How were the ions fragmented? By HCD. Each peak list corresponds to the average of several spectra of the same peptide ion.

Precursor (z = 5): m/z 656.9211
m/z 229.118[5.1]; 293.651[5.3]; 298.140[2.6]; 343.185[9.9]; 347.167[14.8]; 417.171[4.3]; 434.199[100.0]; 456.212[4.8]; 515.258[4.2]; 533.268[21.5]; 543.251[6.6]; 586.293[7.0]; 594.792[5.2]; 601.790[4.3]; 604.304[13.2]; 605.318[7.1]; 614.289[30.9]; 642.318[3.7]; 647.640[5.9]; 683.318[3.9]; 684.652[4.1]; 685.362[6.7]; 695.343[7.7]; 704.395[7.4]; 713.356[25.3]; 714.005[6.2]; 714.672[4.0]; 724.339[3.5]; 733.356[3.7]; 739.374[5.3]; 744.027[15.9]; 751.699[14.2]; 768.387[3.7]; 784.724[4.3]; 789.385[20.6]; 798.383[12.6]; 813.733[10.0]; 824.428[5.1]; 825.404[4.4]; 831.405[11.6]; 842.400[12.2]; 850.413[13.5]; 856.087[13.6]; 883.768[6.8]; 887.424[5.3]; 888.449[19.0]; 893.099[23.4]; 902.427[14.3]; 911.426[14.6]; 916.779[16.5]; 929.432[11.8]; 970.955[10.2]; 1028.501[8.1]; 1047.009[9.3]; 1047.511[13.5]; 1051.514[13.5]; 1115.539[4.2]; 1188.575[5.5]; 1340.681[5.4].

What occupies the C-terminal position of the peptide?
Arginine, R.

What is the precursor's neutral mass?
Computed: 3279.569 Da. Method: (m/z − 1.00728) × 5.

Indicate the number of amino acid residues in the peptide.
31 residues in total.

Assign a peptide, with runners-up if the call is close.
  AADREAVESVLAQHGLADC[Carbamidomethyl]VHYVGQAVSGDR 0.99

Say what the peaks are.
347.17 → y3
434.20 → y4
533.27 → y5
604.30 → y6
789.39 → y8
888.45 → y9
1051.51 → y10
1188.58 → y11
594.79 → y11^2
724.34 → y13^2
902.43 → y17^2
970.96 → y18^2
647.64 → y18^3
714.01 → y20^3
751.70 → y21^3
784.72 → y22^3
813.73 → y23^3
543.25 → b5
614.29 → b6
713.36 → b7
842.40 → b8
929.43 → b9
1028.50 → b10
1340.68 → b13
739.37 → b14^2
824.43 → b16^2
1047.01 → b20^2
1115.54 → b21^2
744.03 → b21^3
798.38 → b22^3
831.41 → b23^3
850.41 → b24^3
893.10 → b25^3
916.78 → b26^3
417.17 → y4-NH3
515.26 → y5-H2O
586.29 → y6-H2O
293.65 → y6-H2O^2
695.34 → b7-H2O
911.43 → b9-H2O
456.21 → b9-H2O^2
685.36 → a7
229.12 → VE internal
605.32 → y6 M+1
1047.51 → b20^2 M+1

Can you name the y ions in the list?
y3, y4, y5, y6, y8, y9, y10, y11, y13, y17, y18, y20, y21, y22 and y23.